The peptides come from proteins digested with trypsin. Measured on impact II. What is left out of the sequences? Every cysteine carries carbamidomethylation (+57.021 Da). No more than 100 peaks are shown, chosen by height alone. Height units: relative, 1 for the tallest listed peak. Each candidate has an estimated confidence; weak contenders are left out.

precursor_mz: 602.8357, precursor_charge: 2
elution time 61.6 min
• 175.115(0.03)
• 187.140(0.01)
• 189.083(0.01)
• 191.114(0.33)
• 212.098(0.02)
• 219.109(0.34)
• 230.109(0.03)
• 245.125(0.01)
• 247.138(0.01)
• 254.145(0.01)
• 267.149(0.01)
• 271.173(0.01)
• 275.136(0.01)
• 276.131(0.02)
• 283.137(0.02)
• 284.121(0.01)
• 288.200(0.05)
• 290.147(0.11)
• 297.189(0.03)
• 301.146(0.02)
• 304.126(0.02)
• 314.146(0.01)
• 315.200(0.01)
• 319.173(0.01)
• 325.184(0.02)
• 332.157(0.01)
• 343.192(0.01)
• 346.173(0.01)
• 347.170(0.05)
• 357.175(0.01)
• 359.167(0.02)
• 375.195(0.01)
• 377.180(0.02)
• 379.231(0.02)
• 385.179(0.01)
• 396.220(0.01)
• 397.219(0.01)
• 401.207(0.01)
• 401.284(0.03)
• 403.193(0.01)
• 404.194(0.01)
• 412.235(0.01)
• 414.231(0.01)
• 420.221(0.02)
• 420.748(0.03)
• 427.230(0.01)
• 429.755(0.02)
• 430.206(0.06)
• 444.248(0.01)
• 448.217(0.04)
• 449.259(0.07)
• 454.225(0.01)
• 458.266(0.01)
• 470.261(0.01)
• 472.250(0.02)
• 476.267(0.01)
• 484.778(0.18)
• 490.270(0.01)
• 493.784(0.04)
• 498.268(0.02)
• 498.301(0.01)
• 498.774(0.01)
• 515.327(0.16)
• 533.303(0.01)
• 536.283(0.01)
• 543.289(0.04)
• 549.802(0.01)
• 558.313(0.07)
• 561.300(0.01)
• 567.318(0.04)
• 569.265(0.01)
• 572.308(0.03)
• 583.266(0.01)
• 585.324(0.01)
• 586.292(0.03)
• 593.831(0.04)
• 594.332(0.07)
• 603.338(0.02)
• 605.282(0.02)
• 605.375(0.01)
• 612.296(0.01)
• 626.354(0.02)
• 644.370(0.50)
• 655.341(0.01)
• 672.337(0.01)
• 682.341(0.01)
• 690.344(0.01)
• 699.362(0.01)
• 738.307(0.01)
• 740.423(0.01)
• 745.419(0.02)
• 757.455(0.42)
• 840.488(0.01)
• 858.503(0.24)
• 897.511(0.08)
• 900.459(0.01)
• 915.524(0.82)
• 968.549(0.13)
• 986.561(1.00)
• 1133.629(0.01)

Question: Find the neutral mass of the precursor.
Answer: The value is 1203.657 Da, the product of (m/z − 1.00728) and 2.

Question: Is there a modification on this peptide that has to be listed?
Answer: No.

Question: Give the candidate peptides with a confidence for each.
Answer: AFAGTIENLIR
Reliability: near certain

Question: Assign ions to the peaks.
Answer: 219.109 b2+, 271.173 y2-NH3+, 276.131 internal FAG, 288.200 y2+, 290.147 b3+, 319.173 a4+, 347.170 b4+, 357.175 internal IEN, 377.180 internal FAGT, 379.231 y6++, 401.284 y3+, 420.221 a5+, 420.748 y7-H2O++, 429.755 y7++, 430.206 b5-H2O+, 448.217 b5+, 449.259 y8-H2O++, 458.266 y8++, 470.261 internal IENL, 484.778 y9-H2O++, 493.784 y9++, 498.301 y4-NH3+, 515.327 y4+, 533.303 a6+, 543.289 b6-H2O+, 558.313 y10-H2O++, 561.300 b6+, 567.318 y10++, 593.831 prec-H2O++, 626.354 y5-H2O+, 644.370 y5+, 672.337 b7-H2O+, 690.344 b7+, 740.423 y6-NH3+, 757.455 y6+, 840.488 y7-H2O+, 858.503 y7+, 897.511 y8-H2O+, 915.524 y8+, 968.549 y9-H2O+, 986.561 y9+, 1133.629 y10+

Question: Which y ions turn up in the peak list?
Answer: y2, y3, y4, y5, y6, y7, y8, y9 and y10.

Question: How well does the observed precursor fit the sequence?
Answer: The calculated m/z is 602.8379, so the error is -3.6 ppm.

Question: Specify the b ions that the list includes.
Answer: b2, b3, b4, b5, b6 and b7.